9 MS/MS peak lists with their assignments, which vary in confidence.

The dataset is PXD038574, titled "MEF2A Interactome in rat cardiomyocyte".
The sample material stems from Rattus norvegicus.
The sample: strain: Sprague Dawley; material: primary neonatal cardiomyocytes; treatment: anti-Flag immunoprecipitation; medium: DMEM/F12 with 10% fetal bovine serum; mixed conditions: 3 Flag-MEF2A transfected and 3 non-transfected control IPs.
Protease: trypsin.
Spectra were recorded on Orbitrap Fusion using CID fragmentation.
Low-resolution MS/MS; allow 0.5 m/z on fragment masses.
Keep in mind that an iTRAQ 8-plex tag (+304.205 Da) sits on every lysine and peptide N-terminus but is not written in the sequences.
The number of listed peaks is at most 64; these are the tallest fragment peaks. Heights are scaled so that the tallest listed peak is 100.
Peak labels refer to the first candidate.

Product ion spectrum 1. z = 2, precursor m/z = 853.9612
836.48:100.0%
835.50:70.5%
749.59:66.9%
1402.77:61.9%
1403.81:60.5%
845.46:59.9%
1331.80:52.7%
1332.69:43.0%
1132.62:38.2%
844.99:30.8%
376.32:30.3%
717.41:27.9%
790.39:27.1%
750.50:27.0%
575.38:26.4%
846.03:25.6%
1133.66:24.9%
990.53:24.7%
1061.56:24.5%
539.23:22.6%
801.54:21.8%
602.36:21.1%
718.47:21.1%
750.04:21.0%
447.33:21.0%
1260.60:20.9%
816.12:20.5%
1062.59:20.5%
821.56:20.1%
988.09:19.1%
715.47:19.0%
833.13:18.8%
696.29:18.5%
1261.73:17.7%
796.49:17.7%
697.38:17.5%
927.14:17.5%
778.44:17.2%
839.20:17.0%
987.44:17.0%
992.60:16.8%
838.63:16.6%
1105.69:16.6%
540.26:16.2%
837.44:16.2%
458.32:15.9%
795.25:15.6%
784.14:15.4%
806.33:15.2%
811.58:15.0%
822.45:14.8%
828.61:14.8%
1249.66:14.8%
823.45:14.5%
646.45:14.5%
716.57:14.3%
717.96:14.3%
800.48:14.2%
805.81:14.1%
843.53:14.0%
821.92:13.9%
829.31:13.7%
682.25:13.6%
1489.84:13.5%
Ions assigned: 458.32 is y3+, 602.36 is y5+, 715.47 is y6+, 843.53 is y7+, 990.53 is y8+, 1061.56 is y9+, 1132.62 is y10+, 1260.60 is y11+, 1331.80 is y12+, 376.32 is b1+, 447.33 is b2+, 575.38 is b3+, 646.45 is b4+, 717.41 is b5+, 992.60 is b7+, 1105.69 is b8+, 1249.66 is b10+, 844.99 is parent-H2O++, 1062.59 is y9+ 13C, 1133.66 is y10+ 13C, 1261.73 is y11+ 13C, 1332.69 is y12+ 13C
Interpretation: AAQAAFQLGSPWR - high
Mods: only the fixed ones; Elemental formula: C71[13C]7H119N22[15N]O20; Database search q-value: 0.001; Observed mass: 1705.908 Da

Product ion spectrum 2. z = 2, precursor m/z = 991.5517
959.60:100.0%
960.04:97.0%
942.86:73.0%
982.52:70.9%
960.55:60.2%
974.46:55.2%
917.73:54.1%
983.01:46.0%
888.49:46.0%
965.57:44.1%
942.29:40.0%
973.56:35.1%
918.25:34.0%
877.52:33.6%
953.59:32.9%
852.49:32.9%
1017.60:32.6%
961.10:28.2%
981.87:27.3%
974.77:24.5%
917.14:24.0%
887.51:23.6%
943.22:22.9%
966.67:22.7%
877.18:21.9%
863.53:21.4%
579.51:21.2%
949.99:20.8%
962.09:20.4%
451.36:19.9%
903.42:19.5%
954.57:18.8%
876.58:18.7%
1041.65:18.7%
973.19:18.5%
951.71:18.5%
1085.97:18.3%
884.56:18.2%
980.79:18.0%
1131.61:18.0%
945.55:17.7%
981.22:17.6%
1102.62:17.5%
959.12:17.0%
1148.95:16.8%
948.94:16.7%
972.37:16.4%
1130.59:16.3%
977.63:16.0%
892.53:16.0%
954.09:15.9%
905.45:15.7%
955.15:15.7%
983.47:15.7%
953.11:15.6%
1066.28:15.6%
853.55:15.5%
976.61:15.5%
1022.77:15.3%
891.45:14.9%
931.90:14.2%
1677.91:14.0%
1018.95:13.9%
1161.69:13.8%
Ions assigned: 451.36 is y1+, 579.51 is y3+, 1017.60 is y7+, 1130.59 is y8+, 852.49 is b5+, 965.57 is b6+, 1022.77 is b7+, 982.52 is parent-H2O++, 853.55 is b5+ 13C, 966.67 is b6+ 13C
Interpretation: YSALILGM[Oxidation]AYGAK - fairly high
Mods: oxidation on M8; Elemental formula: C77[13C]14H148N20[15N]2O24S; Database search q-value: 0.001; Observed mass: 1981.089 Da

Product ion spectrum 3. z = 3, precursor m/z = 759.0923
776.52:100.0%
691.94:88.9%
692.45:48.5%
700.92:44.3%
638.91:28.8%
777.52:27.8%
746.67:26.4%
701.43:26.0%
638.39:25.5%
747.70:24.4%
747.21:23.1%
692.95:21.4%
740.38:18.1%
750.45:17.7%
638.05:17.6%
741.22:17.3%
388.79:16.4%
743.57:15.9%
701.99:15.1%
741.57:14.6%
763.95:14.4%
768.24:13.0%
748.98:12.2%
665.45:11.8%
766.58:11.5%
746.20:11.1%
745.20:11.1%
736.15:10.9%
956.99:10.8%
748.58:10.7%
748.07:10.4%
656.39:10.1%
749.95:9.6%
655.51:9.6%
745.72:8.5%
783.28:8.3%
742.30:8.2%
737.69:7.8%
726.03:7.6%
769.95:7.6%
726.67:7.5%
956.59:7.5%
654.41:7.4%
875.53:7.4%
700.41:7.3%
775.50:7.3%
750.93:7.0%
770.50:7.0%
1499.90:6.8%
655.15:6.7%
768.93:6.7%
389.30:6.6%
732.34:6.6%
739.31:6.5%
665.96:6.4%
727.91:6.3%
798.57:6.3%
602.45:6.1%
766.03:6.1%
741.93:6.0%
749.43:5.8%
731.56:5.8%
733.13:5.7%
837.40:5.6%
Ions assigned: 776.52 is y4+, 388.79 is y4++, 875.53 is y5+, 739.31 is y11++, 837.40 is y13++, 602.45 is b3+, 798.57 is b5+, 665.45 is b10++, 700.92 is b11++, 1499.90 is b12+, 750.45 is b12++, 656.39 is b10-H2O++, 691.94 is b11-H2O++, 770.50 is a5+, 956.59 is a7+, 777.52 is y4+ 13C
Interpretation: LIAPVADDETAVPNNK - fairly high
Mods: only the fixed ones; Elemental formula: C86[13C]14H167N25[15N]2O32; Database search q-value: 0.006; Observed mass: 2274.255 Da

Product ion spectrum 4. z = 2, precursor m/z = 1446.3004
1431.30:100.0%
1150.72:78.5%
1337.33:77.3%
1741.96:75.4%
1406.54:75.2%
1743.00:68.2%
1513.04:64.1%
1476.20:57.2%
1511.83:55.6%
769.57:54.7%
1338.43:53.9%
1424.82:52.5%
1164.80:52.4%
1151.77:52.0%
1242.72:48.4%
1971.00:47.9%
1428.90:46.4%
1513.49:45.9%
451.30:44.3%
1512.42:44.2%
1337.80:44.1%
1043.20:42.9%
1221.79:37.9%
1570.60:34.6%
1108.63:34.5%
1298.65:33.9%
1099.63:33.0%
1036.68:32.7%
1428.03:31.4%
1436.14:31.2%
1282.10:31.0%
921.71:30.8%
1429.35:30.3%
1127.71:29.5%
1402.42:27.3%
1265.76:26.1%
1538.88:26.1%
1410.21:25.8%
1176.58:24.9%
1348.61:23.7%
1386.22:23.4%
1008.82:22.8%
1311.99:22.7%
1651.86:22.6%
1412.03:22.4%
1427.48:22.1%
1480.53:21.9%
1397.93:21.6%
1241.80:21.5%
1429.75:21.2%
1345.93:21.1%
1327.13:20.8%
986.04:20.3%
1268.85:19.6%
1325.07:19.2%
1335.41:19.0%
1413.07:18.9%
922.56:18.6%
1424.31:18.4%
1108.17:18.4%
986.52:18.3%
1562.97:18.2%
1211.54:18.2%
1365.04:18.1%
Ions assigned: 451.30 is y1+, 921.71 is y5+, 1036.68 is y6+, 1150.72 is y7+, 1265.76 is y8+, 769.57 is b4+, 1127.71 is b7+, 1241.80 is b8+, 1298.65 is b9+, 1741.96 is b13+, 1971.00 is b15+, 986.04 is b15++, 1108.17 is b17++, 1164.80 is b18++, 1099.63 is a7+, 922.56 is y5+ 13C, 1151.77 is y7+ 13C, 1743.00 is b13+ 13C
Interpretation: IITHPNFNGNTLDNDIMLIK - high
Mods: only the fixed ones; Elemental formula: C115[13C]14H211N33[15N]2O37S; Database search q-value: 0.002; Observed mass: 2890.586 Da

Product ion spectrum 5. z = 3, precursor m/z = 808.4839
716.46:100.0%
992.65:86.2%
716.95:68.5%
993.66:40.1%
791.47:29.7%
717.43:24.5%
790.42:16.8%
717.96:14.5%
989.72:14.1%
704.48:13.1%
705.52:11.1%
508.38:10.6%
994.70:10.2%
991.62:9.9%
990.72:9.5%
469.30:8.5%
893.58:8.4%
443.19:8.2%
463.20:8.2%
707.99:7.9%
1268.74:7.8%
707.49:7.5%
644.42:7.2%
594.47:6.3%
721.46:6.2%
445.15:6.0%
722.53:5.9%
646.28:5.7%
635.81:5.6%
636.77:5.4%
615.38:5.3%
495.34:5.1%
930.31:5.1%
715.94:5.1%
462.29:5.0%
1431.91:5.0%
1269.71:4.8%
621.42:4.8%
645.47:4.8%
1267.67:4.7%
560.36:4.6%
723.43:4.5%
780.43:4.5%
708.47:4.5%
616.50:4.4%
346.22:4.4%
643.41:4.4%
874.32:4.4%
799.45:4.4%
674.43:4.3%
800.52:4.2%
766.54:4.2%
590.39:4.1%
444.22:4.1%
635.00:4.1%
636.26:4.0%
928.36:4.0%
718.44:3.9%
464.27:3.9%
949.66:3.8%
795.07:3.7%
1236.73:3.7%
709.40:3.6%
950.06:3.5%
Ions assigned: 508.38 is y2+, 621.42 is y3+, 989.72 is y7+, 594.47 is y9++, 1431.91 is y11+, 716.46 is y11++, 780.43 is b5+, 893.58 is b6+, 992.65 is b7+, 1236.73 is b9+, 795.07 is b13++, 704.48 is y4-H2O+, 615.38 is b4-H2O+, 990.72 is y7+ 13C, 993.66 is b7+ 13C
Interpretation: GISAFLVPM[Oxidation]PTPGLTLGK - fairly high
Mods: oxidation on M9; Elemental formula: C98[13C]14H187N25[15N]2O29S; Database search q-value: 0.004; Observed mass: 2422.430 Da

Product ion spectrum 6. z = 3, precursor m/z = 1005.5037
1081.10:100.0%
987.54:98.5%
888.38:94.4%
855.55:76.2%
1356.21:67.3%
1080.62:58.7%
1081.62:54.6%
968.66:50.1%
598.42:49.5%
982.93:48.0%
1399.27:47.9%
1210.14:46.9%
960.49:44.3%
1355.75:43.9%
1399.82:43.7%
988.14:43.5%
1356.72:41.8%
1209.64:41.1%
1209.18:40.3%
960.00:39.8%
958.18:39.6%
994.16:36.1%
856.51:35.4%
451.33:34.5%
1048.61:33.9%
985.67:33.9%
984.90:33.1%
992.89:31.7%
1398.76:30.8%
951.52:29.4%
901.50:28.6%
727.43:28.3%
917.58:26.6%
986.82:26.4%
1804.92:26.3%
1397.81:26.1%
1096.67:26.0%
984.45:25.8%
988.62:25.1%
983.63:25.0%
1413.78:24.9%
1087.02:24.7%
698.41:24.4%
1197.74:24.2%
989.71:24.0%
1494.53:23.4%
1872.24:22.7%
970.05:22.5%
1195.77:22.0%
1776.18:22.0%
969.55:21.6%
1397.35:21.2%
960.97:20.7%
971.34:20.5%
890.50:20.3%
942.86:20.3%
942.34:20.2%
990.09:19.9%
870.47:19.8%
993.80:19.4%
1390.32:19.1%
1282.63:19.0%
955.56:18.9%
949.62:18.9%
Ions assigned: 451.33 is y1+, 598.42 is y2+, 727.43 is y3+, 855.55 is y4+, 968.66 is y5+, 1096.67 is y6+, 1197.74 is y7+, 984.45 is y13++, 949.62 is b7+, 1048.61 is b8+, 1195.77 is b9+, 1413.78 is b11+, 960.00 is b15++, 1080.62 is b17++, 1209.18 is b19++, 698.41 is b11-H2O++, 1282.63 is b10+ or b20++, 856.51 is y4+ 13C, 969.55 is y5+ 13C
Interpretation: LEGGSSNVFSMFEQTQIQEFK - high
Mods: only the fixed ones; Elemental formula: C120[13C]14H208N32[15N]2O42S; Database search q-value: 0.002; Observed mass: 3013.489 Da

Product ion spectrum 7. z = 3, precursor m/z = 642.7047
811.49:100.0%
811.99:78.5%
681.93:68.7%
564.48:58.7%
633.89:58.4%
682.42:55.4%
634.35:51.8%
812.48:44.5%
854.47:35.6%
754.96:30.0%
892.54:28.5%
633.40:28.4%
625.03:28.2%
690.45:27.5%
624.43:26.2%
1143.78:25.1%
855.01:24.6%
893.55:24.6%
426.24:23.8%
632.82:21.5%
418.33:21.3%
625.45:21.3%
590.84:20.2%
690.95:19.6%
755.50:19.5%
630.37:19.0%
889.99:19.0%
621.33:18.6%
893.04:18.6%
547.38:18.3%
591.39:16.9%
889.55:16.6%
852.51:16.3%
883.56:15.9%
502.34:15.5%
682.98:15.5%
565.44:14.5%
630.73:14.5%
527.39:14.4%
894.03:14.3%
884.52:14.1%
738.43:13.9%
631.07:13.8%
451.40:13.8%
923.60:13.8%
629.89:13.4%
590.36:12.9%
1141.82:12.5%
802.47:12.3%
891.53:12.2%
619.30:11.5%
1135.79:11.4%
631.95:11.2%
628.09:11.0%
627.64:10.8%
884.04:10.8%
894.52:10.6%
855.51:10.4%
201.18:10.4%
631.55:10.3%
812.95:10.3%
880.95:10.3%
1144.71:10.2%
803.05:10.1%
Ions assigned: 451.40 is y1+, 564.48 is y2+, 923.60 is y5+, 590.84 is y7++, 690.45 is y9++, 754.96 is y10++, 418.33 is b1+, 547.38 is b2+, 502.34 is b6++, 624.43 is b8++, 681.93 is b9++, 738.43 is b10++, 590.36 is a3+, 565.44 is y2+ 13C
Interpretation: LEAQTRPFDLK - high
Mods: only the fixed ones; Elemental formula: C73[13C]14H144N22[15N]2O24; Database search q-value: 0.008; Observed mass: 1925.092 Da

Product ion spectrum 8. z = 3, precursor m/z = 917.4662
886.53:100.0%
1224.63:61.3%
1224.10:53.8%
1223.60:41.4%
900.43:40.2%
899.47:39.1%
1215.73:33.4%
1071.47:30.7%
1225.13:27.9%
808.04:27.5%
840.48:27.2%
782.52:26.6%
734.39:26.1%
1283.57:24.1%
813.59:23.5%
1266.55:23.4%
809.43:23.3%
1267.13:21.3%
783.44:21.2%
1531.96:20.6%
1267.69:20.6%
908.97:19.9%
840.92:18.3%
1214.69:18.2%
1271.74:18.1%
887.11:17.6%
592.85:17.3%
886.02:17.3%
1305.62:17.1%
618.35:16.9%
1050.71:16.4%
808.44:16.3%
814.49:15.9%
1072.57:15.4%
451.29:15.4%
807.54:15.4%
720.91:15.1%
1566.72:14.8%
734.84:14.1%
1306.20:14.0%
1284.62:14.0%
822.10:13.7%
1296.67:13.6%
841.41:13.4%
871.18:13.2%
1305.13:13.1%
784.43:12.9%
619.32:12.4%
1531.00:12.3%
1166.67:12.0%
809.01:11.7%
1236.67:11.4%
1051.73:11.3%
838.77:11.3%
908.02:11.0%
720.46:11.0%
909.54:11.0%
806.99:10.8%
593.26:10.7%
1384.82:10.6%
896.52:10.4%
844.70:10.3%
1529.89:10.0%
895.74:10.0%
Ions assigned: 899.47 is y9+, 1071.47 is y11+, 1283.57 is y13+, 1566.72 is y15+, 592.85 is b6++, 840.48 is b10++, 734.39 is b5-H2O+ or b8++, 1072.57 is y11+ 13C, 1284.62 is y13+ 13C
Interpretation: GSESSKPWPDATTYGTGSASR - fairly high
Mods: only the fixed ones; Elemental formula: C104[13C]14H184N32[15N]2O41; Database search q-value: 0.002; Observed mass: 2749.377 Da

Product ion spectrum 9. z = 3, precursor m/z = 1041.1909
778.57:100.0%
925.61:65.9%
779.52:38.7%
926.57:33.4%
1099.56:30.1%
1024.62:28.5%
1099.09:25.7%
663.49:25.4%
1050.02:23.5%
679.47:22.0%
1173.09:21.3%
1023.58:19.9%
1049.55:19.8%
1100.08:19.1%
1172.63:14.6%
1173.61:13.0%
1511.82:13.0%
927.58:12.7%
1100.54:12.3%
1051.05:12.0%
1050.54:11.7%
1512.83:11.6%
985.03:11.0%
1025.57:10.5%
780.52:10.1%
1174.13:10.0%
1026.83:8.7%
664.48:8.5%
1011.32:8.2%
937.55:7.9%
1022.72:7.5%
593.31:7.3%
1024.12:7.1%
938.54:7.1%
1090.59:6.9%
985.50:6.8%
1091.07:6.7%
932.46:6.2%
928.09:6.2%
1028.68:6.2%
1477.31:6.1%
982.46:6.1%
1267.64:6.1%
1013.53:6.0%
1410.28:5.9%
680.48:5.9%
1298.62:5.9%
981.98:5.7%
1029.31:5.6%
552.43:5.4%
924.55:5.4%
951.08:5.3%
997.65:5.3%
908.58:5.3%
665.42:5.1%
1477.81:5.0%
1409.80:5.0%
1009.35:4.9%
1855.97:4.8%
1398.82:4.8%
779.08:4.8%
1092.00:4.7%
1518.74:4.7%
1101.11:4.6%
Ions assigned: 552.43 is y2+, 778.57 is y4+, 925.61 is y5+, 1024.62 is y6+, 1267.64 is y8+, 663.49 is b3+, 1022.72 is b6+, 1398.82 is b9+, 1511.82 is b10+, 928.09 is b13++, 985.03 is b14++, 1049.55 is b15++, 908.58 is y5-NH3+, 1477.81 is y10-H2O+, 1099.09 is b16++ or y16-H2O++, 1172.63 is b17++ or y17-H2O++, 926.57 is y5+ 13C, 1025.57 is y6+ 13C, 1512.83 is b10+ 13C
Interpretation: NMIPFDQM[Oxidation]TIDDLNEVFPETK - low; NM[Oxidation]IPFDQMTIDDLNEVFPETK - very low
Observed mass: 3120.551 Da